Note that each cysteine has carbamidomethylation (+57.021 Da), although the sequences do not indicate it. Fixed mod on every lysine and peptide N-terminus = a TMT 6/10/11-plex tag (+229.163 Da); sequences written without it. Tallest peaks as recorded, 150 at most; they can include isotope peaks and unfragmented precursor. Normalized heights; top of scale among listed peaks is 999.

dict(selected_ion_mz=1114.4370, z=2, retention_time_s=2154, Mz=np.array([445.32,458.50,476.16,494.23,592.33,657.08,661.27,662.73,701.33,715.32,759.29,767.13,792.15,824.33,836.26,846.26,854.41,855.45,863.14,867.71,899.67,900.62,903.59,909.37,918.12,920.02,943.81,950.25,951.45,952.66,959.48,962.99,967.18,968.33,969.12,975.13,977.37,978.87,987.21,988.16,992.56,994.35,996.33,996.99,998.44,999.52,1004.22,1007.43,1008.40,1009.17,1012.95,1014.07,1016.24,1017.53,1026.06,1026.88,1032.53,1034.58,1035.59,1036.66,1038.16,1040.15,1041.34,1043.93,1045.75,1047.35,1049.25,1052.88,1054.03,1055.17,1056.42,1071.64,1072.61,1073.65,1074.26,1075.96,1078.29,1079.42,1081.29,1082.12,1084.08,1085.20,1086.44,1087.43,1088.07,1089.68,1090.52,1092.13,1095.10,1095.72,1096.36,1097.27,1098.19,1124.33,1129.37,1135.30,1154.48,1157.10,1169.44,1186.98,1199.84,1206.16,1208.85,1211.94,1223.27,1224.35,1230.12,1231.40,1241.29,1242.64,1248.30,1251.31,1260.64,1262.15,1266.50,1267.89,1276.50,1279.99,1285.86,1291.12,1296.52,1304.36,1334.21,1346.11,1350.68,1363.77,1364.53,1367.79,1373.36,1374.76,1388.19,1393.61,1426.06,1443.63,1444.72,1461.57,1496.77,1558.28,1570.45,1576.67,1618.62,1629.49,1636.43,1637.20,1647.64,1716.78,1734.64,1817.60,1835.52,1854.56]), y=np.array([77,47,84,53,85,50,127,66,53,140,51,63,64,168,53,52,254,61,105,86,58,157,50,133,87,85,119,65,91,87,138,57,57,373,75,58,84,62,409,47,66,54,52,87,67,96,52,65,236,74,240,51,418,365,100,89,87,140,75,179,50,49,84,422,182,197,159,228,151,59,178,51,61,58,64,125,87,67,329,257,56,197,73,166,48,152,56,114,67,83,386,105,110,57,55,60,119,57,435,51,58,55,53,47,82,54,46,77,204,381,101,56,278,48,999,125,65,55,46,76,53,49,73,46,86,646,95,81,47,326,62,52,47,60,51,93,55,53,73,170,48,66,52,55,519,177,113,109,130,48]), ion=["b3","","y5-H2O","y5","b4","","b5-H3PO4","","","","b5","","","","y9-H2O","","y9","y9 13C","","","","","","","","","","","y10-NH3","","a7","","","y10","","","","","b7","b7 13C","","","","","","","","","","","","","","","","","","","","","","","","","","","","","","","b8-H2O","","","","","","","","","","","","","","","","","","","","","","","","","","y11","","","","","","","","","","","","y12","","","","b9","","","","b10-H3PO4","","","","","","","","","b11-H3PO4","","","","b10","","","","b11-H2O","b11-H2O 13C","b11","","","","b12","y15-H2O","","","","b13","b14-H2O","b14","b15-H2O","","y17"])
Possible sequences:
  SGAM(ox)S(ph)PMSWNSDASTSEAS - very strong
Formula: C83[13C]4H136N22[15N]O39PS2; Bond coverage: 12 of 18; Organism: Homo sapiens; Neutral mass: 2226.859 Da; Order not fixed by the main ion series: S1-G2, P6-M7, T15-S19

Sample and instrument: Sample species: Homo sapiens. Experimental condition: strain: HEK293T; material: cells; extract: phosphopeptide enrichment (Fe-NTA); fraction: 4. Digestion was done with trypsin. Fragment spectra were generated by CID and measured on Orbitrap Fusion Lumos. Fragments were measured at unit resolution, so match them within 0.5 m/z.